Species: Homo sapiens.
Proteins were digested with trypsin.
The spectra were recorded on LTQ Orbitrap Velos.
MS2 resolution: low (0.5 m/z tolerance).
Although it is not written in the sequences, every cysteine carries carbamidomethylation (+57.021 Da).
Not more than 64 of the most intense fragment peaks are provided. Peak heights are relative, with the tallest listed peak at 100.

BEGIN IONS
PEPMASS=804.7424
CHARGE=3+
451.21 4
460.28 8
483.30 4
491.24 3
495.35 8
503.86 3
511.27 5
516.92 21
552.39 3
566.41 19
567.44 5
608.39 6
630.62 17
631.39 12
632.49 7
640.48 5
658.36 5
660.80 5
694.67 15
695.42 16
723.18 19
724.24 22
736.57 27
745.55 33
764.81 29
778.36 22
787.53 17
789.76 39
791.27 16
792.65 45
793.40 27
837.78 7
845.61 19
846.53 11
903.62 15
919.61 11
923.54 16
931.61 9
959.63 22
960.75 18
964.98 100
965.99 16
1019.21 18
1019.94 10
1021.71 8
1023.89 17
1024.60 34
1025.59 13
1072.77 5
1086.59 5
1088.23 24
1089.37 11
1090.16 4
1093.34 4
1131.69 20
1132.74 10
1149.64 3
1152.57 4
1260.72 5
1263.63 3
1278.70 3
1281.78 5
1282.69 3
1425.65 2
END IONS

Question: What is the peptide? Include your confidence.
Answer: HLSDHLSELVEQTLSDLEQSK[Label:2H(4)], probability 99%

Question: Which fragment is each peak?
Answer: y9 (1024.60); b13^2+ (745.55); b13-H2O^2+ (736.57); b19^2+ (1088.23); b17^2+ (959.63); b9^2+ (516.92); b10 or b20^2+ (1131.69); y6 (723.18); b15^2+ (845.61); b10^2+ (566.41); b18^2+ (1023.89); y8 (923.54); y9 iso1 (1025.59); b8 (919.61); b8^2+ (460.28); y4 (495.35); y5 (608.39); y11 (1281.78); y19-H2O^2+ (1072.77); b11 (1260.72); y10 (1152.57); y11-H2O (1263.63); y11 iso1 (1282.69)